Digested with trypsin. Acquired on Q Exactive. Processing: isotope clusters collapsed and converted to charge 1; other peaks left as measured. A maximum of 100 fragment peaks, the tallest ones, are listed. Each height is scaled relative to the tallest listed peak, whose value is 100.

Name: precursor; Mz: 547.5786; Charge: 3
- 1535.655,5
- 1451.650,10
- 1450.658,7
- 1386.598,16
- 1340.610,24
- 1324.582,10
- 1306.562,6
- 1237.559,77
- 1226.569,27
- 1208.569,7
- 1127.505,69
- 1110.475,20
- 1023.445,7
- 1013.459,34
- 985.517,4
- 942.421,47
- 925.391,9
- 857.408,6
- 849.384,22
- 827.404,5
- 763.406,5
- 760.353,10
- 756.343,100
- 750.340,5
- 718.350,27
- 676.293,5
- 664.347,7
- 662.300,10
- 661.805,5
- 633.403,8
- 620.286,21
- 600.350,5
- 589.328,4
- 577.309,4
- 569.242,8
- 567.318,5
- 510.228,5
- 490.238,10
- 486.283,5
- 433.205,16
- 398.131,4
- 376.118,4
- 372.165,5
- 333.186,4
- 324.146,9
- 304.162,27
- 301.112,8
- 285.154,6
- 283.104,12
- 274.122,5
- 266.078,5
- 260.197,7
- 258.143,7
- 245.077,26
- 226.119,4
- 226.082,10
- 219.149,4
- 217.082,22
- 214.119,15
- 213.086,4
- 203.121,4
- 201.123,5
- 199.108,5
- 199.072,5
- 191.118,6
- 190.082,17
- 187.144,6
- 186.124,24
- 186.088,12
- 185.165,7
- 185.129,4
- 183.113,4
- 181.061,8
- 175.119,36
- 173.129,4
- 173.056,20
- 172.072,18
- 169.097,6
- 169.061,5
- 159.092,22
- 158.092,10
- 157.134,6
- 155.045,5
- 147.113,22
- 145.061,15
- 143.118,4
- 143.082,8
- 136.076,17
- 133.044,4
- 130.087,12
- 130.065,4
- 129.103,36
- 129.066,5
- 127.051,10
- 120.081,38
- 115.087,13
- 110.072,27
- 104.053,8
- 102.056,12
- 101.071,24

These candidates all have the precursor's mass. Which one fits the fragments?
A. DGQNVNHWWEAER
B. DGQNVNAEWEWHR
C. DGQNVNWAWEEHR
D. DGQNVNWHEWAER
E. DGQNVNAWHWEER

E = DGQNVNAWHWEER. The counts of b and y ions that match are 9 for A, 8 for B, 8 for C, 8 for D and 11 for E.

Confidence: 99%
Fragment ions: y1 = 175.119; y2 = 304.162; y3 = 433.205; y5 = 756.343; y6 = 942.421; y7 = 1013.459; y8 = 1127.505; y9 = 1226.569; y10 = 1340.610; b2 = 173.056; b3 = 301.112; y1-NH3 = 158.092; y6-NH3 = 925.391; y8-NH3 = 1110.475; y9-H2O = 1208.569; y10-H2O²⁺ = 661.805; y10-NH3²⁺ = 662.300; y11-H2O = 1450.658; y11-NH3 = 1451.650; b2-H2O = 155.045; b3-H2O = 283.104; b4-NH3 = 398.131; a2 = 145.061; int GQ = 186.088; int NV-CO = 186.124; int NV = 214.119; int VNA = 285.154; int WH = 324.146; int NAW = 372.165; int WHW = 510.228; immonium Q = 101.071; immonium E = 102.056; immonium H = 110.072; immonium W = 159.092